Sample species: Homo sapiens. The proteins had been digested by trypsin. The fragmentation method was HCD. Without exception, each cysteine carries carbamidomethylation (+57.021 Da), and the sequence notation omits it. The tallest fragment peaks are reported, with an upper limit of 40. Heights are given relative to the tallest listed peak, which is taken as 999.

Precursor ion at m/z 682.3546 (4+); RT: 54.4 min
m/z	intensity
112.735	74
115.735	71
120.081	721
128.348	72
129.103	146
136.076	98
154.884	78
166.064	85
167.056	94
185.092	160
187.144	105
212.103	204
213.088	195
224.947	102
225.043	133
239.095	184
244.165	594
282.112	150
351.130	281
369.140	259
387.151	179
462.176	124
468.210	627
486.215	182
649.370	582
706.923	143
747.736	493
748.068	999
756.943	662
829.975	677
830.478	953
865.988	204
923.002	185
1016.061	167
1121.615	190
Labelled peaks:
244.165: y2
649.370: y11^2+
829.975: y14^2+
747.736: y20^3+
213.088: b2
387.151: b4
486.215: b5
129.103: y1-18
282.112: b3-18
369.140: b4-18
468.210: b5-18
185.092: a2
212.103: internal PN
120.081: imm F
136.076: imm Y
748.068: y20^3+ iso1
830.478: y14^2+ iso1
Best hit: DPSSVPNADNAFTLFYVKFRAAAPK
Assignment confidence: 90%
Modifications: none
Elemental formula: C126H188N32O36
Share of listed intensity explained: 71%
Bond coverage: 6 of 24
Protein: Conserved oligomeric Golgi complex subunit 3 (COG3, Q96JB2)
Protein positions: 282-306
Organism: Homo sapiens
Measured neutral mass: 2725.389 Da
Residues the ladder does not order: D1-P2, P6-A11, F12-L14, F15-A23, P24-K25